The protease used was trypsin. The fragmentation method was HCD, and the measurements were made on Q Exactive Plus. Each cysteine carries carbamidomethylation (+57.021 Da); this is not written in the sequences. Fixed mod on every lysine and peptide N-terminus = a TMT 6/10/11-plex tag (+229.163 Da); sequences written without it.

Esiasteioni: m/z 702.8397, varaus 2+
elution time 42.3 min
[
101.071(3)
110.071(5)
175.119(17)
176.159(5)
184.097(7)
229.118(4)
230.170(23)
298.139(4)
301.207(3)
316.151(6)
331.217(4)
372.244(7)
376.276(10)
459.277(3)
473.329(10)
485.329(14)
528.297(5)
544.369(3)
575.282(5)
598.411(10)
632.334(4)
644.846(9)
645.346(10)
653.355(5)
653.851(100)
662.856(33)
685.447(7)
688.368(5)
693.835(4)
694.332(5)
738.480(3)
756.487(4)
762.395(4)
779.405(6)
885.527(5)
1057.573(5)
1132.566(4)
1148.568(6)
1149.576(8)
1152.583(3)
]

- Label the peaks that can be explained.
  y1 +R at 175.119 | y5 at 632.334 | y6 +F at 779.405 | b1 +T at 331.217 | b2 +Q at 459.277 | b3-H3PO4 at 528.297 | b5-H3PO4 at 762.395 | precursor-H3PO4 2+ at 653.851 | precursor-H2O 2+ at 693.835 | precursor-NH3 2+ at 694.332 | immonium Q at 101.071 | whole tag at 230.170

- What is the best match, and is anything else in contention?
  TQS[+79.9663]FSLQER
Match probability: 99%

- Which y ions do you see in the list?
  y1, y5 and y6.